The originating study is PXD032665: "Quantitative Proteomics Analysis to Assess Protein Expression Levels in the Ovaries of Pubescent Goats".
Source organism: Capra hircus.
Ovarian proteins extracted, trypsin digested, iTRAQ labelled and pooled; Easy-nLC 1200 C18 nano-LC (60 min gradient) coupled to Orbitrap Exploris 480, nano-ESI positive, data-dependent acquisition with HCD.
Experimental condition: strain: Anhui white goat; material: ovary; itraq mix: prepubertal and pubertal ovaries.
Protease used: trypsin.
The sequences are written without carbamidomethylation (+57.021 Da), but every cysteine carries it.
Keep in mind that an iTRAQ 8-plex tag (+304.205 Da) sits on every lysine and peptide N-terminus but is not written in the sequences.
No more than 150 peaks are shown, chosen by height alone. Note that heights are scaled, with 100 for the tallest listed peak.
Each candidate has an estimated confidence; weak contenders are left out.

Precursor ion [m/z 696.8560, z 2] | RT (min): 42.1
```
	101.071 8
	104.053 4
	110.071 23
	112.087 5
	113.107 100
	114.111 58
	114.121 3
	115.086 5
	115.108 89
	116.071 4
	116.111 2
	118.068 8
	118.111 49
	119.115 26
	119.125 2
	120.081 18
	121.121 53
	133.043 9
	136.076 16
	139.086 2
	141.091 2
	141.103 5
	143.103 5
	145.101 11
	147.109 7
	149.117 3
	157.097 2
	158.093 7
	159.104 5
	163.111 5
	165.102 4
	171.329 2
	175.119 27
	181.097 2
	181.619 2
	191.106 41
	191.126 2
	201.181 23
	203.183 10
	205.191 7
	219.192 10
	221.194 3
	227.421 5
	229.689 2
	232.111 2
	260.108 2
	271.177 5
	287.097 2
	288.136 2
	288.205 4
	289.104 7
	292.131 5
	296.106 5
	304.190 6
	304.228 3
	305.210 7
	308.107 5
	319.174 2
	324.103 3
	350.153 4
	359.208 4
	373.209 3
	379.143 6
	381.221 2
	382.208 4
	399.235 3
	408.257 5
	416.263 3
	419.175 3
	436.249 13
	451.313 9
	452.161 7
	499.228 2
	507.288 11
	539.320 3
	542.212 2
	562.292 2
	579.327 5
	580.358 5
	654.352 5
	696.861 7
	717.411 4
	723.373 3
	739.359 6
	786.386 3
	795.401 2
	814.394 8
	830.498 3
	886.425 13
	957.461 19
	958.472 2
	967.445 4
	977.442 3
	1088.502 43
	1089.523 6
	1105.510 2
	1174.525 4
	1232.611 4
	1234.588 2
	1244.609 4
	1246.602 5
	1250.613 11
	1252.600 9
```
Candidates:
- MAFCYQIR [99%]
Modified residues: only the fixed ones | Elemental formula: C55[13C]7H97N16[15N]O15S2 | Theoretical neutral mass: 1391.6997 Da | Cleavages seen: 7 of 7 | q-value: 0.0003 | Measured neutral mass: 1391.697 Da | Order not shown by the fragments: none
Peak identities:
- 175.119: y1
- 288.205: y2
- 416.263: y3
- 579.327: y4
- 739.359: y5
- 886.425: y6
- 957.461: y7
- 436.249: b1
- 507.288: b2
- 654.352: b3
- 814.394: b4
- 977.442: b5
- 1105.510: b6
- 158.093: y1-NH3
- 271.177: y2-NH3
- 399.235: y3-NH3
- 562.292: y4-NH3
- 1088.502: b6-NH3
- 408.257: a1
- 696.861: precursor++
- 379.143: int. AFC
- 452.161: int. CYQ
- 101.071: imm Q
- 104.053: imm M
- 112.087: imm R-NH3
- 133.043: imm C(cam)
- 136.076: imm Y
- 113.107: tag reporter
- 114.111: tag reporter
- 114.121: tag reporter
- 115.108: tag reporter
- 116.111: tag reporter
- 118.111: tag reporter
- 119.115: tag reporter
- 121.121: tag reporter
- 958.472: y7 isotope